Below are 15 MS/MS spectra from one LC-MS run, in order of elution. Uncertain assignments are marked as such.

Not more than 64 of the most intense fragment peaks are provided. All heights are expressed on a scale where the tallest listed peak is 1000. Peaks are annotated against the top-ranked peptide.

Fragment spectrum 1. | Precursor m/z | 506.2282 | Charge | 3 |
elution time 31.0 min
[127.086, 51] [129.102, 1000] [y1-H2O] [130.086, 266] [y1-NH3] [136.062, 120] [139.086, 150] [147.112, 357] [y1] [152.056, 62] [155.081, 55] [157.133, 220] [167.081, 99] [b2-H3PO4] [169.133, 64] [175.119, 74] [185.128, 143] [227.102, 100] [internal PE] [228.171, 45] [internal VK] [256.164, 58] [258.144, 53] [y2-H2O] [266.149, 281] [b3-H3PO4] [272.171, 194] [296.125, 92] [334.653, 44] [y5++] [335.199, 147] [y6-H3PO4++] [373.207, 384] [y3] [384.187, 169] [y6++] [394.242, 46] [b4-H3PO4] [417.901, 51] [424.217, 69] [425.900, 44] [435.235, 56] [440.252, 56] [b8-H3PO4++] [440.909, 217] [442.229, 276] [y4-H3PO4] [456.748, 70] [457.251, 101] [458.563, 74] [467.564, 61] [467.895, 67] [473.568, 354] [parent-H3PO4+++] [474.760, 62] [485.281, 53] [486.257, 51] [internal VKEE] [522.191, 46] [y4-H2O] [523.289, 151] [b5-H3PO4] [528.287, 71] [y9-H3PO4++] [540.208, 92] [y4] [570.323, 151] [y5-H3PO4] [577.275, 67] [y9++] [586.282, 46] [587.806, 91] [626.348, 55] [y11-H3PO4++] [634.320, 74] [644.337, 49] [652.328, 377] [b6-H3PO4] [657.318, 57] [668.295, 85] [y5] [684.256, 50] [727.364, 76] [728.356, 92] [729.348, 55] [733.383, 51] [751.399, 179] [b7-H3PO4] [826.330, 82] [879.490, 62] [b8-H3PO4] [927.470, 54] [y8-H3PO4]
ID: S(+79.97)PVKEEVKS(+79.97)PEK
Probability correct: 0.99
Modified residues: phosphorylation on S1 and phosphorylation on S9
Formula: C59H103N15O27P2
Share of listed intensity explained: 64%
Observed mass: 1515.663 Da

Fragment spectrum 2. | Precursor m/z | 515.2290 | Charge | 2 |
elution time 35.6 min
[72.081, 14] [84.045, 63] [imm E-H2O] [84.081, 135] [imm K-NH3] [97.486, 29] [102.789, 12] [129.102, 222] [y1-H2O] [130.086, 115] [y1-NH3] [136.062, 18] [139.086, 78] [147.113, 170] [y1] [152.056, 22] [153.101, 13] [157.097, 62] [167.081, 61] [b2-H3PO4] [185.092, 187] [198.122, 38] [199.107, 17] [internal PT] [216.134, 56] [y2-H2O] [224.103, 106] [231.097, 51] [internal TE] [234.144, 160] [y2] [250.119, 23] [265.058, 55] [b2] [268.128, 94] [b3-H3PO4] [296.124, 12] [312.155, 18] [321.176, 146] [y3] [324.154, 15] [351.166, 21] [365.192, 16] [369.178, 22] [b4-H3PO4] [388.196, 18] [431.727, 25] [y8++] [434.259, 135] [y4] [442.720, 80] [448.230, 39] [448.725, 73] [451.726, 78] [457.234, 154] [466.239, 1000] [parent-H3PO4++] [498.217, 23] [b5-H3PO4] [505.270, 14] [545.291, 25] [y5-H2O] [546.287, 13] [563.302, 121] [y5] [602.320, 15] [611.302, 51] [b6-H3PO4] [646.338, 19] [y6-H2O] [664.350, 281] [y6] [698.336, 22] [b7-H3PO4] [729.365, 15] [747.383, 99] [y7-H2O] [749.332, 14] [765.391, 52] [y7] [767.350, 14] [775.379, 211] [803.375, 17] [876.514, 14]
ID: S(+79.97)PTTELSSK
Probability correct: 0.99
Modified residues: phosphorylation on S1
Formula: C39H69N10O20P
Share of listed intensity explained: 69%
Observed mass: 1028.443 Da

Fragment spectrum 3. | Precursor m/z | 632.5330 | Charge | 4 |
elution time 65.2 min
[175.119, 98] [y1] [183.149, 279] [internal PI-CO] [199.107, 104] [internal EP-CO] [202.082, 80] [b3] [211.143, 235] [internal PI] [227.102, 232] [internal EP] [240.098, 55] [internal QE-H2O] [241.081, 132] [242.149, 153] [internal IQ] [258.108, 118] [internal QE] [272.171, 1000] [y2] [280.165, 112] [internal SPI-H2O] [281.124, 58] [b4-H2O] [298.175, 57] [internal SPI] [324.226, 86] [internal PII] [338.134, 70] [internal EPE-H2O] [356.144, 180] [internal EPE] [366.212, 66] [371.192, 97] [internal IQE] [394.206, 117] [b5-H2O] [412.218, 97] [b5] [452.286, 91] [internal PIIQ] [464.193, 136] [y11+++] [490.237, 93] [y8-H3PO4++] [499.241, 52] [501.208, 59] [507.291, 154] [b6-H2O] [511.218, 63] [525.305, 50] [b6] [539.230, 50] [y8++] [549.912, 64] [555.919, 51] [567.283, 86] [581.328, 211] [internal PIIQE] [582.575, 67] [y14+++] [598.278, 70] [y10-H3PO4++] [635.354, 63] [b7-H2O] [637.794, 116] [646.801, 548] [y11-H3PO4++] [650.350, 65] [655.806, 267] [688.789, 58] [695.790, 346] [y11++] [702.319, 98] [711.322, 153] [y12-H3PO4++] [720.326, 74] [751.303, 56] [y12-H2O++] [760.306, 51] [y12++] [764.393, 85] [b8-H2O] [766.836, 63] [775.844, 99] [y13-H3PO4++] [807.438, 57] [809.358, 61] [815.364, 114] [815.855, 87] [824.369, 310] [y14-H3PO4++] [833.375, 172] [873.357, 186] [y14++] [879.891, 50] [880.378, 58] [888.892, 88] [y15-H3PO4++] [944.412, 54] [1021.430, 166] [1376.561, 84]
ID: GGSPIIQEPEEPSEHREESS(+79.97)PR
Probability correct: 0.85
Close rivals: GGSPIIQEPEEPSEHREES(+79.97)SPR, 0.10
Positional isomers that this scan does not fully resolve.
Modified residues: phosphorylation on S20
Formula: C101H160N31O43P
Share of listed intensity explained: 73%
Observed mass: 2526.103 Da

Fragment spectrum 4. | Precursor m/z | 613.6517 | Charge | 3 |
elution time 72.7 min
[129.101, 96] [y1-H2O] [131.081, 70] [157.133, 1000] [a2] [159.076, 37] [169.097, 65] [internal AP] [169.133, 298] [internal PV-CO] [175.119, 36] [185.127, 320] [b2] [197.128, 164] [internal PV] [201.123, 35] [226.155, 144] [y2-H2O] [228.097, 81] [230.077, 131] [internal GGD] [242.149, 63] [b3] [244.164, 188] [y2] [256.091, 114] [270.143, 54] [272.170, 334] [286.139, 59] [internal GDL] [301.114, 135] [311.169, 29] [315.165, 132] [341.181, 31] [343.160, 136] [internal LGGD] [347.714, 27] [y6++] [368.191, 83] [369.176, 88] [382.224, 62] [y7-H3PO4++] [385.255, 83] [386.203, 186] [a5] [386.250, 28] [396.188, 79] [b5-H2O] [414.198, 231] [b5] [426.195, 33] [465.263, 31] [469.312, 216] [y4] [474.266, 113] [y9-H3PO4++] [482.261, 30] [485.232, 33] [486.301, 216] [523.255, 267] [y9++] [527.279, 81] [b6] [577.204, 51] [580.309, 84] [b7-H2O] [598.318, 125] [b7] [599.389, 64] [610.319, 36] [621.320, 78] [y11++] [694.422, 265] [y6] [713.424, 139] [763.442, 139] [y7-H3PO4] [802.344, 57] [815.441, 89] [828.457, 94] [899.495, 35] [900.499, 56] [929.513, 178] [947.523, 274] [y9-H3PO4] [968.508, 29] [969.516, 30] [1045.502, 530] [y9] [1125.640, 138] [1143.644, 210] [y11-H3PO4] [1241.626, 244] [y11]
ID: ALGGDLAPVPSS(+79.97)PQPKPK
Probability correct: 0.99
Modified residues: phosphorylation on S12
Formula: C79H132N21O27P
Share of listed intensity explained: 68%
Observed mass: 1837.933 Da

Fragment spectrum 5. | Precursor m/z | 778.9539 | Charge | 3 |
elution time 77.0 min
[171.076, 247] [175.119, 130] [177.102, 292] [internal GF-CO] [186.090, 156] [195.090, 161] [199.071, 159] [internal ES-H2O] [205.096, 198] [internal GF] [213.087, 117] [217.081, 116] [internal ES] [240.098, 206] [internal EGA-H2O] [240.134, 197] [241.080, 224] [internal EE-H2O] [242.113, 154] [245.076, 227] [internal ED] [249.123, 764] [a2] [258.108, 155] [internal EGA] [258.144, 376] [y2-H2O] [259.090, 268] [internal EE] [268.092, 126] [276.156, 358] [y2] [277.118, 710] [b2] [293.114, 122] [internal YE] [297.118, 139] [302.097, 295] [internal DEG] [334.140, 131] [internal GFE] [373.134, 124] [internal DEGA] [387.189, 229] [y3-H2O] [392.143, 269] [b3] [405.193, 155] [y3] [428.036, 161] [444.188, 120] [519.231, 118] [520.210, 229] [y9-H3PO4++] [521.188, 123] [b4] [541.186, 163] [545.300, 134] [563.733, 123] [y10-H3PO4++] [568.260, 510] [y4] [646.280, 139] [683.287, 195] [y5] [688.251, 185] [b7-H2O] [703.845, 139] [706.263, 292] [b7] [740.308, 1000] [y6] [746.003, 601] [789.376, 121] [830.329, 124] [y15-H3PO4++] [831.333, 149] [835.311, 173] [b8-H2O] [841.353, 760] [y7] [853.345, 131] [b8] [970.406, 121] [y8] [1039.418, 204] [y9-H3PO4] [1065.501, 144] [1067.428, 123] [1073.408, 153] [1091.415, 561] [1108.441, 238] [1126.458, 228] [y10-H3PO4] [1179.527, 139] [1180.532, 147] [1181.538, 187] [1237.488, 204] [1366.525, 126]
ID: FEDEGAGFEESS(+79.97)ETGDYEEK
Probability correct: 0.90
Close rivals: FEDEGAGFEES(+79.97)SETGDYEEK, 0.10
Positional isomers that this scan does not fully resolve.
Modified residues: phosphorylation on S12
Formula: C95H132N21O46P
Share of listed intensity explained: 65%
Observed mass: 2333.840 Da

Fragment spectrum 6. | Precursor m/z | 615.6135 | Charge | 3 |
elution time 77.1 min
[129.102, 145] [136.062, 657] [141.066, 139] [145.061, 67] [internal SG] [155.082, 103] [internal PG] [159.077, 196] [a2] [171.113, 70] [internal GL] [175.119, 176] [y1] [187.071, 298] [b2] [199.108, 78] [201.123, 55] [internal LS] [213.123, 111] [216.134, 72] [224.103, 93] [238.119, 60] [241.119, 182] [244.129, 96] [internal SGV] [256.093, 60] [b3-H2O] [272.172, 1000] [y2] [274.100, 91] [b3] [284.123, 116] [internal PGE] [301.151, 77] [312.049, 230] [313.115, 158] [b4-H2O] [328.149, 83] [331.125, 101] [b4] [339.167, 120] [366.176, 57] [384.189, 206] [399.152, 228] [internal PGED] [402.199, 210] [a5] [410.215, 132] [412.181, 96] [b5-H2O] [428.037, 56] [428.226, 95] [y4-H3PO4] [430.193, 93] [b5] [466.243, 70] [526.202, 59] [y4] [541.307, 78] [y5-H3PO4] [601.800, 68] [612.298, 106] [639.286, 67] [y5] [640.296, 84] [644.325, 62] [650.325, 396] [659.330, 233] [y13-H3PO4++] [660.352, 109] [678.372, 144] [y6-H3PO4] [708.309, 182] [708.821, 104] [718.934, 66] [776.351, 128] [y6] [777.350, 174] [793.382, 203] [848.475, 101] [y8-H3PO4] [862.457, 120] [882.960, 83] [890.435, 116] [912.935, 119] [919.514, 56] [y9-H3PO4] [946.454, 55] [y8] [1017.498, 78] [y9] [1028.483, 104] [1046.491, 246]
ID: GESGVPGEDAGLHLSS(+79.97)PR
Probability correct: 0.90
Close rivals: GESGVPGEDAGLHLS(+79.97)SPR, 0.10
Positional isomers that this scan does not fully resolve.
Modified residues: phosphorylation on S16
Formula: C73H118N23O31P
Share of listed intensity explained: 47%
Observed mass: 1843.819 Da

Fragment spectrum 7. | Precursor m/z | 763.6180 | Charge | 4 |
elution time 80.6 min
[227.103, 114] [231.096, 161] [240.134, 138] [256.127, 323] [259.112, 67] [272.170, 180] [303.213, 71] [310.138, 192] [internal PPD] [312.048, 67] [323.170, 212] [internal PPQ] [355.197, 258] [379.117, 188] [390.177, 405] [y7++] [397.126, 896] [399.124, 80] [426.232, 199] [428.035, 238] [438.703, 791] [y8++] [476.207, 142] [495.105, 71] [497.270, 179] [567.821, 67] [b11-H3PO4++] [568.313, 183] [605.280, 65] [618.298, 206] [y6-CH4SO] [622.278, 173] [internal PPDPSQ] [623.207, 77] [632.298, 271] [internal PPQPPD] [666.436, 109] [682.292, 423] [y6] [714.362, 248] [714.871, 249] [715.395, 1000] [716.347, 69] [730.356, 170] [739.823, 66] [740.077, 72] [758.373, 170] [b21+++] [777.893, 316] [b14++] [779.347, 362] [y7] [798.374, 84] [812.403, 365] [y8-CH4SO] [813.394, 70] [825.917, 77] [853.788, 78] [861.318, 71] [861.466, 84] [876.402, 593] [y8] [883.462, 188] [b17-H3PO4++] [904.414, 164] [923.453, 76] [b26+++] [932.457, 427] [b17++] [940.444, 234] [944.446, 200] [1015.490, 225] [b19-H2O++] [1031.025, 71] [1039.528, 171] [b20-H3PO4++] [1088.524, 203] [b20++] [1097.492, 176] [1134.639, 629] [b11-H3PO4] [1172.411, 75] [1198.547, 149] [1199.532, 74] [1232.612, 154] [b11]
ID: RRATLGPT(+79.97)PTTPPQPPDPSQPPPGPM(+15.99)QH
Probability correct: 0.65
Close rivals: RRATLGPTPTT(+79.97)PPQPPDPSQPPPGPM(+15.99)QH, 0.10; RRAT(+79.97)LGPTPTTPPQPPDPSQPPPGPM(+15.99)QH, 0.05; RRATLGPTPT(+79.97)TPPQPPDPSQPPPGPM(+15.99)QH, 0.05
Positional isomers that this scan does not fully resolve.
Observed mass: 3050.443 Da

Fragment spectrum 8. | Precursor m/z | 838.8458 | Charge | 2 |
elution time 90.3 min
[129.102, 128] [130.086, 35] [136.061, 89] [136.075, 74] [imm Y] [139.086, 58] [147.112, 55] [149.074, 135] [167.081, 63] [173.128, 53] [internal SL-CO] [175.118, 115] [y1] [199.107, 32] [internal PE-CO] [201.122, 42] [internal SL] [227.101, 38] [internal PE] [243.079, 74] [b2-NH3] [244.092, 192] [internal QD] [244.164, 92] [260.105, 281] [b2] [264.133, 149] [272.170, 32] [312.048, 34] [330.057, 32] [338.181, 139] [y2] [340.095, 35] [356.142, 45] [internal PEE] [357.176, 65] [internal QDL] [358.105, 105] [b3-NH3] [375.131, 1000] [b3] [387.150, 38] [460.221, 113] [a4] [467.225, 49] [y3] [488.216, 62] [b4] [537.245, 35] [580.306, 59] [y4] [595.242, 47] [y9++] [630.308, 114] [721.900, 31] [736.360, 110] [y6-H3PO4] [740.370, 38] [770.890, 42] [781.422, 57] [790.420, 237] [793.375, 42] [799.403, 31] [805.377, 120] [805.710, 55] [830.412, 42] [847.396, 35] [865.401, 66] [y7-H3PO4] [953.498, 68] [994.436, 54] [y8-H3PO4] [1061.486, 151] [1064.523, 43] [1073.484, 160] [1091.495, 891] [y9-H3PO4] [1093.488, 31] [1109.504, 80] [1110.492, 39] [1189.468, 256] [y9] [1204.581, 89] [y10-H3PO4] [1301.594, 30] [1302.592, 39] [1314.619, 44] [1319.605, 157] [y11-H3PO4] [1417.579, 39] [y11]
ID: MQDLPEES(+79.97)SLEYR
Probability correct: 0.65
Close rivals: MQDLPEESS(+79.97)LEYR, 0.35
Positional isomers that this scan does not fully resolve.
Observed mass: 1675.677 Da

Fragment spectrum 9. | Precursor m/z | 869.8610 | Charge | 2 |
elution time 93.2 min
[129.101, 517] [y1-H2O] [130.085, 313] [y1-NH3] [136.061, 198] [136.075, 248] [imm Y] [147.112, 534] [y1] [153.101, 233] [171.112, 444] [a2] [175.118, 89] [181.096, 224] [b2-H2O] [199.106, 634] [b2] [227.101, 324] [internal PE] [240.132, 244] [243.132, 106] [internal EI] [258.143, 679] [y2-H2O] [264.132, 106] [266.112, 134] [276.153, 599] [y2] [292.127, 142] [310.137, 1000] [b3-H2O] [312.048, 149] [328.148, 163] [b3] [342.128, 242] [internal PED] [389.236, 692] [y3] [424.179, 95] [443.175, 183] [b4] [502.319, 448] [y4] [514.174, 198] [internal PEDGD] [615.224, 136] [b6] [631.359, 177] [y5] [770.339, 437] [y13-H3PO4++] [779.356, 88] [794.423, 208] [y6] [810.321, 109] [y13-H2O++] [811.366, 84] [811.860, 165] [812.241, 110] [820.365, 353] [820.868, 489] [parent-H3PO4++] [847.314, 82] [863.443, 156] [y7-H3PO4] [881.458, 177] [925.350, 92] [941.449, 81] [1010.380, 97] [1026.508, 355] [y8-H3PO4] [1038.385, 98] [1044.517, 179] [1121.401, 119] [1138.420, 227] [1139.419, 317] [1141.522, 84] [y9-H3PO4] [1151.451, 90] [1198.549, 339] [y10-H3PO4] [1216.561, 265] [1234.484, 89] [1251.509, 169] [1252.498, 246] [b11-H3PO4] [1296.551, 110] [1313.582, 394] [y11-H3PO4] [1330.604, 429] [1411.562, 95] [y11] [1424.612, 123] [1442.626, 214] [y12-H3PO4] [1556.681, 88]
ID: TPEDGDYS(+79.97)YEIIEK
Probability correct: 0.99
Modified residues: phosphorylation on S8
Formula: C73H108N15O32P
Share of listed intensity explained: 69%
Observed mass: 1737.707 Da

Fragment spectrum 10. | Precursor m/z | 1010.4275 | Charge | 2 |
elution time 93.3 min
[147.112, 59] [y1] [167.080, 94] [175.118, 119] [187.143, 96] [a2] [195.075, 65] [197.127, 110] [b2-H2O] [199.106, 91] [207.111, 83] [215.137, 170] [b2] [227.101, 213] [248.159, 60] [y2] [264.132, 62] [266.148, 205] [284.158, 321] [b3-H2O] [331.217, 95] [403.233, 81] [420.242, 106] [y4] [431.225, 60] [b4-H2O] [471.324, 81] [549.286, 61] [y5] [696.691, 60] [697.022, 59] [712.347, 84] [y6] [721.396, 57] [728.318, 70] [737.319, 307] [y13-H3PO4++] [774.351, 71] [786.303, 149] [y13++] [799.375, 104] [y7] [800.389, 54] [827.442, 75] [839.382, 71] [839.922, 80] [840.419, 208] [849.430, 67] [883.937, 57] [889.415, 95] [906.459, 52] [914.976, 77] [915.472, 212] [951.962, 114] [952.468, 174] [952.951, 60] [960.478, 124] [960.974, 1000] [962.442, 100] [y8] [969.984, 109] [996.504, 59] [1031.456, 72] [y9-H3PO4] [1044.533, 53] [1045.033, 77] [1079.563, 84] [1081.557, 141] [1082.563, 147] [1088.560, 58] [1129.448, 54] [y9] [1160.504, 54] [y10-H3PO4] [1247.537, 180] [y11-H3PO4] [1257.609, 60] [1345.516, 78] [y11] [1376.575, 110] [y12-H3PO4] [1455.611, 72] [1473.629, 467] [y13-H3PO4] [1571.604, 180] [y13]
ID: ITSFPESES(+79.97)YSYETATK
Probability correct: 0.98
Modified residues: phosphorylation on S9
Formula: C86H127N18O36P
Share of listed intensity explained: 38%
Observed mass: 2018.840 Da

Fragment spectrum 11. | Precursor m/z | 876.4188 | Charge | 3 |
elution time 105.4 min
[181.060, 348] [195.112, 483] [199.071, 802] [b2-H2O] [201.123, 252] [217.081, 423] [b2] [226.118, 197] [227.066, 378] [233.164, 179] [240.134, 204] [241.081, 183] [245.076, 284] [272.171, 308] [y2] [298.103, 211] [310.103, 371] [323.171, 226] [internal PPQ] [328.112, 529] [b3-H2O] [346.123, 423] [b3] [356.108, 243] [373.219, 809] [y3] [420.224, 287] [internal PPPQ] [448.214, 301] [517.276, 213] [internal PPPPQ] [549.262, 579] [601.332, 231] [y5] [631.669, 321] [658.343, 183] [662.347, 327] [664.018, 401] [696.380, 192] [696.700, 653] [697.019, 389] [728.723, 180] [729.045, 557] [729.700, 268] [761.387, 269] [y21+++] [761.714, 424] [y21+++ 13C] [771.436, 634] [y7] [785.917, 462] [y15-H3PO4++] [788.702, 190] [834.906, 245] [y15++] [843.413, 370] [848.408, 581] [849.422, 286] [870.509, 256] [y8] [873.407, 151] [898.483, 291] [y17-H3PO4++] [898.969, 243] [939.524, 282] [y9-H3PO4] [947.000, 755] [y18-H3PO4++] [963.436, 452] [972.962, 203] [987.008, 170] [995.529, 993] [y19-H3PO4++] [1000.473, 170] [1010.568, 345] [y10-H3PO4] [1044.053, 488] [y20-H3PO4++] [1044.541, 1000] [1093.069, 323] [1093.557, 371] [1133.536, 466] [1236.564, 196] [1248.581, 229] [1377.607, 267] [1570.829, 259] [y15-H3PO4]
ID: (+42.01)-SSEPPPPPQPPTHQAS(+79.97)VGLLDTPR
Probability correct: 0.99
Modified residues: acetylation on the N-terminus and phosphorylation on S16
Formula: C112H176N31O40P
Share of listed intensity explained: 43%
Source protein: Calcium-regulated heat-stable protein 1 (CARHSP1, F7F6H6)
Observed mass: 2626.235 Da

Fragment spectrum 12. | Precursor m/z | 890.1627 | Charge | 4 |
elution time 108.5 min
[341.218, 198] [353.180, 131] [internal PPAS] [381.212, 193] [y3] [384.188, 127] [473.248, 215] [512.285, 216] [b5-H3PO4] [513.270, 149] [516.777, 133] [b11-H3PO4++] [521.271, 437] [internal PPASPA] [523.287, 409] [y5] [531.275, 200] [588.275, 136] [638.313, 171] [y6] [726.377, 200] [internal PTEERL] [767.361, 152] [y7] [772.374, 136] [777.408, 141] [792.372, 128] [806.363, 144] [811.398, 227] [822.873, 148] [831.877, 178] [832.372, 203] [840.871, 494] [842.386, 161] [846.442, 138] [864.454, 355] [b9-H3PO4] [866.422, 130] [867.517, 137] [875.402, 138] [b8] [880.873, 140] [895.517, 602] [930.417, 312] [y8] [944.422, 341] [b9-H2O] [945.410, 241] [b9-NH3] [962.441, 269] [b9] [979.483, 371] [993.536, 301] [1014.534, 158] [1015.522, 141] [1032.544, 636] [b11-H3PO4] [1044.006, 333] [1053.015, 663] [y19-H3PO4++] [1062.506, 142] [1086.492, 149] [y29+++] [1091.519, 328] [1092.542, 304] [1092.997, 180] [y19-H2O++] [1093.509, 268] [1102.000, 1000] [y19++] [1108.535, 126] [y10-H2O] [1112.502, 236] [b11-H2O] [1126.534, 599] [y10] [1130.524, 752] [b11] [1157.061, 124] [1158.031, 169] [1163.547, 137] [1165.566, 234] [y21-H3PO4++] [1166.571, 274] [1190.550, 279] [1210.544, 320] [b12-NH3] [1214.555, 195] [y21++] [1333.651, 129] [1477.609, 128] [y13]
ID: AKTQT(+79.97)PPASPAPQPTEERLPSS(+79.97)PVYEDAASFK
Probability correct: 0.65
Close rivals: AKTQT(+79.97)PPASPAPQPTEERLPS(+79.97)SPVYEDAASFK, 0.10; AKT(+79.97)QTPPASPAPQPTEERLPSS(+79.97)PVYEDAASFK, 0.05
Positional isomers that this scan does not fully resolve.
Source protein: Src substrate cortactin (CTTN, A0A1D5RDP4)
Observed mass: 3556.622 Da

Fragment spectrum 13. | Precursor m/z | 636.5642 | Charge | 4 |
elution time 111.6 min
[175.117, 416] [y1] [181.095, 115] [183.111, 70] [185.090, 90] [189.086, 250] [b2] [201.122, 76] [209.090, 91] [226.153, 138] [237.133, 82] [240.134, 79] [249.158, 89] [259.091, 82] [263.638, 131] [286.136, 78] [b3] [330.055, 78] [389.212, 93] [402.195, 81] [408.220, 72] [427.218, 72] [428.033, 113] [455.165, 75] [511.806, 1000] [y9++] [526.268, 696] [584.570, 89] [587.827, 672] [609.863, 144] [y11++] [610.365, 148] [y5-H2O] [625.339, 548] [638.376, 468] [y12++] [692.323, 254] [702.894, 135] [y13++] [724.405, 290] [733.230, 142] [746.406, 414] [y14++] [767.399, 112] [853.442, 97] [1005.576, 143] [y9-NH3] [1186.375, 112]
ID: TSPC(+57.02)QS(+79.97)PTISEGPVPSLPIRPSR
Probability correct: 0.85
Close rivals: TSPC(+57.02)QSPT(+79.97)ISEGPVPSLPIRPSR, 0.05
Positional isomers that this scan does not fully resolve.
Modified residues: carbamidomethylation on C4 and phosphorylation on S6
Formula: C105H176N31O38PS
Share of listed intensity explained: 41%
Observed mass: 2542.228 Da

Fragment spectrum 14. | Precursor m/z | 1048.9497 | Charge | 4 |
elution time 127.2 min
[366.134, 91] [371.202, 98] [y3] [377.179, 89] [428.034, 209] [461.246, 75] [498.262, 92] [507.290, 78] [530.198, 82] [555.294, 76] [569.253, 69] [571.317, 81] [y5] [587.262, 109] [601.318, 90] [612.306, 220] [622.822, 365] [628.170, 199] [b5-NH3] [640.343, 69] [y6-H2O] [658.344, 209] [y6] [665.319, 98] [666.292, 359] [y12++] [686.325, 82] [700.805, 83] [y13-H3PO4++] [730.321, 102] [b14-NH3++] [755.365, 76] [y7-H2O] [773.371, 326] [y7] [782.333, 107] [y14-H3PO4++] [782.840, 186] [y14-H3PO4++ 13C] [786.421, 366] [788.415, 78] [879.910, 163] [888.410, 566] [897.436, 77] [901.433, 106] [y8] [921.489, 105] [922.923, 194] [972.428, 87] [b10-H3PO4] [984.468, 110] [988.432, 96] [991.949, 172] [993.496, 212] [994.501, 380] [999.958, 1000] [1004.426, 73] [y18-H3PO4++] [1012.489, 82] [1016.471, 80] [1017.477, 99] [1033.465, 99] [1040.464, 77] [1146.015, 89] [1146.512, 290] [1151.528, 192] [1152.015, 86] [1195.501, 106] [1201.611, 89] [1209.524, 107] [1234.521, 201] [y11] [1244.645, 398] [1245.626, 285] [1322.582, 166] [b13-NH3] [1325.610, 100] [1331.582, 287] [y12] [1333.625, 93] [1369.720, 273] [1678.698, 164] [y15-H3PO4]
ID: QS(+79.97)PDHPTVGAGVLHITENGPTEVDYS(+79.97)PSDMQDSSLSHK
Probability correct: 0.85
Modified residues: phosphorylation on S2 and phosphorylation on S26
Formula: C170H264N48O70P2S
Share of listed intensity explained: 27%
Observed mass: 4191.770 Da

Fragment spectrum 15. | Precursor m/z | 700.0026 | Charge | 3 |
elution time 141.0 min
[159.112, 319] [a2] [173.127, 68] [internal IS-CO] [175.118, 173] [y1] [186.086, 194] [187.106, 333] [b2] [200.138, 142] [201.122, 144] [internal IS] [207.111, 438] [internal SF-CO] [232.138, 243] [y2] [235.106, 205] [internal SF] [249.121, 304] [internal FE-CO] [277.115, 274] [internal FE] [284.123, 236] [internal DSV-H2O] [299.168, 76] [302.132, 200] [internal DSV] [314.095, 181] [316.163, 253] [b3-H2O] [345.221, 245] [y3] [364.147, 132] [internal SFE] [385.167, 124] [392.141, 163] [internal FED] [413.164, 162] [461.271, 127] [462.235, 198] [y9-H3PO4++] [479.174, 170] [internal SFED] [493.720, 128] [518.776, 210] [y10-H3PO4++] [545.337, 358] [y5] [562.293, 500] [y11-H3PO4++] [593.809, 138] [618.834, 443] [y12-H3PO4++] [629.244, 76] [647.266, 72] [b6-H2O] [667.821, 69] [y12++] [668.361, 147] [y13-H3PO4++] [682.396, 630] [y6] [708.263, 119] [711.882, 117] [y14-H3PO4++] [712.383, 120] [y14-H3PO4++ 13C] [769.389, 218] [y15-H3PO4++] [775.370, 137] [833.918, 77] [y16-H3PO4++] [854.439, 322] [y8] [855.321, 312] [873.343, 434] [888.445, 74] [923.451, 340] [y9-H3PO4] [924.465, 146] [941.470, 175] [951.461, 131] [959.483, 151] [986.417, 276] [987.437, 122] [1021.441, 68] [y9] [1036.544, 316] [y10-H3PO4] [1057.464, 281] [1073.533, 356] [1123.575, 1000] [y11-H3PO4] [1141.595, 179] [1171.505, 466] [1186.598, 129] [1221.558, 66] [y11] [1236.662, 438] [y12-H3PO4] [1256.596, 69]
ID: VSFEDSVISLS(+79.97)GDHSIIGR
Probability correct: 0.99
Modified residues: phosphorylation on S11
Formula: C87H141N24O34P
Share of listed intensity explained: 66%
Observed mass: 2096.986 Da

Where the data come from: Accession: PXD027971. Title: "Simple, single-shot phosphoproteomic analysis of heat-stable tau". Species in the dataset: Macaca mulatta and Rattus norvegicus. The study develops an antibody-free, single-shot LC-MS/MS method to profile phosphorylation across the whole heat-stable tau protein, first in young versus aged rat frontal cortex and then in rhesus macaque prefrontal cortex. Macaques of different ages, young (<18 years) and aged (>18 years), including an aged animal with known low tau phosphorylation, were analysed. Each sample was run as total lysate and after TiO2 phosphopeptide enrichment, using either DTT or TCEP reduction. Proteolysis: trypsin. The data come from Q Exactive.